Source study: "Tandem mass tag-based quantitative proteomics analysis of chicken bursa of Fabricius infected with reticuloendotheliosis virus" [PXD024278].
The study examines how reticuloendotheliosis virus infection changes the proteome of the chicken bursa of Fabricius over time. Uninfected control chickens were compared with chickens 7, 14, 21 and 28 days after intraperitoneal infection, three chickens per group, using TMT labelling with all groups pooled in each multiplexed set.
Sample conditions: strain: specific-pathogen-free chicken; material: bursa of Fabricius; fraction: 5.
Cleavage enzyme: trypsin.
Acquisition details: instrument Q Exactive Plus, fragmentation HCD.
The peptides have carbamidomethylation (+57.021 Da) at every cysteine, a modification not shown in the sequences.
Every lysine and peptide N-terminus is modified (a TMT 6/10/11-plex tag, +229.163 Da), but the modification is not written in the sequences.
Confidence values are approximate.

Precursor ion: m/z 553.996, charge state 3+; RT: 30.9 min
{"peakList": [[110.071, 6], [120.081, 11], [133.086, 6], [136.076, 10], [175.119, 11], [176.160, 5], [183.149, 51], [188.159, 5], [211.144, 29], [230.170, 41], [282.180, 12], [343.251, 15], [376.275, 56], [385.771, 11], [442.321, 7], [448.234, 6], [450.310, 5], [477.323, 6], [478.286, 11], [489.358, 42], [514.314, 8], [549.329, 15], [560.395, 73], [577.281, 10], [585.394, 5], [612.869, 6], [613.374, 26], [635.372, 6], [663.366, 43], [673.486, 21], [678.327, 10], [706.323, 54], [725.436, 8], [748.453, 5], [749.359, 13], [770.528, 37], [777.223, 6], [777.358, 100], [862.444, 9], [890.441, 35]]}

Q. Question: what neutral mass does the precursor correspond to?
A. A neutral mass of 1658.966 Da follows from (m/z − 1.00728) × 3.

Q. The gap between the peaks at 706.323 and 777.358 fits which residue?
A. Gap: 71.035 | Match: alanine (A) | Residue mass: 71.037

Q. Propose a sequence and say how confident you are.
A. W[+31.9898]EEAIPLALK [probable]

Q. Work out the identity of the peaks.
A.
- b4, 777.358
- y3, 560.395
- y1, 376.275
- b3, 706.323
- IP-CO internal, 183.149
- y2, 489.358
- whole tag, 230.170
- y5, 770.528
- b5, 890.441
- IP internal, 211.144
- y4, 673.486
- a4, 749.359
- AIP internal, 282.180
- y5 2+, 385.771
- b2, 577.281
- a3, 678.327
- a5, 862.444
- b1, 448.234

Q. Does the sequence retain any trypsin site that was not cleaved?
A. Missed sites: 0.